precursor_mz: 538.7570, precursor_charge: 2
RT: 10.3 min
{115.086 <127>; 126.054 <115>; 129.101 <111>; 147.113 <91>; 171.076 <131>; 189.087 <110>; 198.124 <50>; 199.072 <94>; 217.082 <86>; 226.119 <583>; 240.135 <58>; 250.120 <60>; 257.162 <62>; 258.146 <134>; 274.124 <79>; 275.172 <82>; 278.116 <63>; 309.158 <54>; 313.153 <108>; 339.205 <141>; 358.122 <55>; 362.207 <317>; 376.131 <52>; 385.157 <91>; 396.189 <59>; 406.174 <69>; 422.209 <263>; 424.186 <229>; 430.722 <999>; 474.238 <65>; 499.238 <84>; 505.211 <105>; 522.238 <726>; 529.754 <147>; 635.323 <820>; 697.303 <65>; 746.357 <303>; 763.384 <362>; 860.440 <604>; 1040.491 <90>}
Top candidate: ESPQLC(+57.02)SQK
Confidence in the match: 99%
Mods: carbamidomethylation on C6
Calculated mass: 1075.4968 Da
Share of listed intensity explained: 88%
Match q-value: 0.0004
Observed mass: 1075.499 Da
Stretches of unproven order: none
Fragment annotation: y1 147.113, a2 189.087, PQ-CO internal 198.124, b2-H2O 199.072, b2 217.082, PQ internal 226.119, y2-H2O 257.162, y2-NH3 258.146, LC(+57.02) internal 274.124, y2 275.172, y5-H2O^2+ 309.158, SPQ internal 313.153, PQL internal 339.205, C(+57.02)SQ-H2O internal 358.122, y3 362.207, C(+57.02)SQ internal 376.131, y7-NH3^2+ 422.209, b4-H2O 424.186, y7^2+ 430.722, y8^2+ 474.238, PQLC(+57.02) internal 499.238, y4-NH3 505.211, y4 522.238, precursor-H2O^2+ 529.754, y5 635.323, b6-H2O 697.303, y6-NH3 746.357, y6 763.384, y7 860.440

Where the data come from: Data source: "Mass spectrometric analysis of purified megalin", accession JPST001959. The sample is from Rattus rattus. Purified rat megalin preparation analysed by LC-MS/MS on a TripleTOF 5600. Sample conditions: extract: purified megalin with co-purified proteins. The sample was digested using trypsin. Instrument for these spectra: TripleTOF 5600.